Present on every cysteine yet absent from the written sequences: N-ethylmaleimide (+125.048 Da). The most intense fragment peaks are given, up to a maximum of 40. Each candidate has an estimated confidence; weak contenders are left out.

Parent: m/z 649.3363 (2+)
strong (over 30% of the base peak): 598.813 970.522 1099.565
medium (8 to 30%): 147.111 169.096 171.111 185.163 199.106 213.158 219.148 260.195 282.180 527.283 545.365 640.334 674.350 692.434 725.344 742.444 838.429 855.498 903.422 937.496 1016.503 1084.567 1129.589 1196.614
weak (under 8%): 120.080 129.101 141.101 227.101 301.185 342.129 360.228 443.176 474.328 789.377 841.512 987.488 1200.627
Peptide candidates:
#1 TPEDYFATILK | 99%
Modifications: none
Elemental formula: C61H92N12O19
Bonds covered: 9 of 10
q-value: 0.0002
Residues whose order the peaks leave open: T8-I9
Fragment assignments: imm(F) (120.080), y1-H2O (129.101), y1 (147.111), a2 (171.111), b2 (199.106), int PE (227.101), y2 (260.195), int PED (342.129), b4 (443.176), y4 (474.328), y5 (545.365), y10(2+) (598.813), parent-H2O(2+) (640.334), y6 (692.434), y7 (855.498), y8 (970.522), y9 (1099.565), y10 (1196.614)

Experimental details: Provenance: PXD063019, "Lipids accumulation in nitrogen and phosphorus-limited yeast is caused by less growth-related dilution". Species listed for the study: Yarrowia lipolytica and Rhodotorula toruloides. The sample: strain: IFO0880; material: cells; method: label-free data-dependent acquisition, Orbitrap Fusion Lumos. Proteolytic enzyme: trypsin. Fragmentation type: HCD.